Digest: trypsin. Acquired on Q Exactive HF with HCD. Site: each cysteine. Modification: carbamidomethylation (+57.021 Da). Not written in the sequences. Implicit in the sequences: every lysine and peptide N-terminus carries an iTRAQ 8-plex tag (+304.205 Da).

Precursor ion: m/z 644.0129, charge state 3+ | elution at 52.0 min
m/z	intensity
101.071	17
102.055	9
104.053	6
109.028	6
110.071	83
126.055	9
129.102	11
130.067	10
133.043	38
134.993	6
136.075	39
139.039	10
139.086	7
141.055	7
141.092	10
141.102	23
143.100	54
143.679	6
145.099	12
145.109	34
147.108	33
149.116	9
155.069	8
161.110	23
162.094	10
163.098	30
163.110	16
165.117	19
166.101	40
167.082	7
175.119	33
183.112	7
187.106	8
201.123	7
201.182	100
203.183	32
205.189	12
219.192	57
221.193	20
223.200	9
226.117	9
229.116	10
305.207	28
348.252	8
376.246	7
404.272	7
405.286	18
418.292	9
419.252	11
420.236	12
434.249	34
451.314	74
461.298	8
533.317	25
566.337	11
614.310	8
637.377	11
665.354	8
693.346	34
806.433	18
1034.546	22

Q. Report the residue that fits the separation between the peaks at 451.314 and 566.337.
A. Gap 115.023: aspartate (D), residue mass 115.027.

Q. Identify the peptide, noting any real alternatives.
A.
- EVCLIDVCADK 0.99

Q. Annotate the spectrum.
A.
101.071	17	unassigned
102.055	9	immonium E
104.053	6	unassigned
109.028	6	unassigned
110.071	83	unassigned
126.055	9	unassigned
129.102	11	unassigned
130.067	10	unassigned
133.043	38	immonium C(cam)
134.993	6	unassigned
136.075	39	unassigned
139.039	10	unassigned
139.086	7	unassigned
141.055	7	unassigned
141.092	10	unassigned
141.102	23	unassigned
143.100	54	unassigned
143.679	6	unassigned
145.099	12	unassigned
145.109	34	unassigned
147.108	33	unassigned
149.116	9	unassigned
155.069	8	unassigned
161.110	23	unassigned
162.094	10	unassigned
163.098	30	unassigned
163.110	16	unassigned
165.117	19	unassigned
166.101	40	unassigned
167.082	7	unassigned
175.119	33	unassigned
183.112	7	unassigned
187.106	8	unassigned
201.123	7	unassigned
201.182	100	unassigned
203.183	32	unassigned
205.189	12	unassigned
219.192	57	unassigned
221.193	20	unassigned
223.200	9	unassigned
226.117	9	unassigned
229.116	10	unassigned
305.207	28	tag ion
348.252	8	unassigned
376.246	7	unassigned
404.272	7	unassigned
405.286	18	unassigned
418.292	9	unassigned
419.252	11	unassigned
420.236	12	unassigned
434.249	34	b1
451.314	74	y1
461.298	8	unassigned
533.317	25	b2
566.337	11	y2
614.310	8	unassigned
637.377	11	y3
665.354	8	a3
693.346	34	b3
806.433	18	b4
1034.546	22	b6